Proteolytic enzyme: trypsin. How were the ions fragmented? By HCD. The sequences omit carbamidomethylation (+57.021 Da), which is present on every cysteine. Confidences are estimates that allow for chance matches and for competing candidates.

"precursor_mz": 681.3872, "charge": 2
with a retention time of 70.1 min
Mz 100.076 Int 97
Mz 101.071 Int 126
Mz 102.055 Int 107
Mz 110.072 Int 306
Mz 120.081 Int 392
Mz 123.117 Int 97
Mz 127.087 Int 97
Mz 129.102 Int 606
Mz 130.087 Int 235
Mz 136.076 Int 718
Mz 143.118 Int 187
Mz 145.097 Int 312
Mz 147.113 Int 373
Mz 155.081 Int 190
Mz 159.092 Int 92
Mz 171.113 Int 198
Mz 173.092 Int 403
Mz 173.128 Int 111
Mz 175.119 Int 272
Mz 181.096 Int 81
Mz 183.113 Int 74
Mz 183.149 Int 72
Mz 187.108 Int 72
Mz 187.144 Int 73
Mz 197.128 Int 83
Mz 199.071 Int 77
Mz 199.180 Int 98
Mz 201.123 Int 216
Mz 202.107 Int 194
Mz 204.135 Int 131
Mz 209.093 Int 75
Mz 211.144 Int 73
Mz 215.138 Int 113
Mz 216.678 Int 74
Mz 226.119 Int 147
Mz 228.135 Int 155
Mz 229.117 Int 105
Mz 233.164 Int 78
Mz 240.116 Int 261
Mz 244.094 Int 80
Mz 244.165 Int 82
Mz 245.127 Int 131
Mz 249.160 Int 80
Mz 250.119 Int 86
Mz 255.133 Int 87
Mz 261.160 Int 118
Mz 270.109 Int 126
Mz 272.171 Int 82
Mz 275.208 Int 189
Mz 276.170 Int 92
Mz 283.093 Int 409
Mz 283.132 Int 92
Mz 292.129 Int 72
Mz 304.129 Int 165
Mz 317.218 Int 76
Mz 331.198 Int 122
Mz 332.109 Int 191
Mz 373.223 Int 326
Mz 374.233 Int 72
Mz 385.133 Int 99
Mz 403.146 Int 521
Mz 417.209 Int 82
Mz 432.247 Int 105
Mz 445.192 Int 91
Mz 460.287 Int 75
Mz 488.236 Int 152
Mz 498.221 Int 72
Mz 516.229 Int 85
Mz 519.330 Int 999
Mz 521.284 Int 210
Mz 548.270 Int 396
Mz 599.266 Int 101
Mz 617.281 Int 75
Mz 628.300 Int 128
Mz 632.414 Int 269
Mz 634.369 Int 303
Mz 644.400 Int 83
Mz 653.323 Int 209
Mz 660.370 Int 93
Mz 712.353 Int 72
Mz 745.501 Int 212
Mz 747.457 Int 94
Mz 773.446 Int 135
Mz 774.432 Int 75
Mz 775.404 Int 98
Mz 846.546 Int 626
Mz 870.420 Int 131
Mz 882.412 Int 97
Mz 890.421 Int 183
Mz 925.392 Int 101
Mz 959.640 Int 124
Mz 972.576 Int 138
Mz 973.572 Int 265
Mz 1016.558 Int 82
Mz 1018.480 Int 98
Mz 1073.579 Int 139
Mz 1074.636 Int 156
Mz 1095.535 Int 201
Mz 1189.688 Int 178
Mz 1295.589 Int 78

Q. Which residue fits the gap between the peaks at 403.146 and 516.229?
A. Observed 113.083, residue mass 113.084, matched to leucine or isoleucine (L/I).

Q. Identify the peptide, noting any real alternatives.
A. ATDDITLLPFKK
Reliability: 99%

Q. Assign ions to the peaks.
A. Imm-F 120.081 | y1-18 129.102 | y1-17 130.087 | a2 145.097 | y1 147.113 | b2-18 155.081 | b2 173.092 | b3-18 270.109 | y2 275.208 | internal-TDD 332.109 | internal-PFK 373.223 | b4-18 385.133 | b4 403.146 | internal-TDDI 445.192 | a5 488.236 | b5-18 498.221 | b5 516.229 | y4 519.330 | b6-18 599.266 | b6 617.281 | y5 632.414 | b7-18 712.353 | y6 745.501 | y7 846.546 | y10 1189.688
Likely co-fragmented peptide: HAVVNLINYQDDAELATR/3 at m/z 681.35, with y1 175.119 | y4 460.287 | b5 521.284 | b6 634.369 | y6 660.370 | b7 747.457 | y8 890.421 | y9 1018.480 | y11 1295.589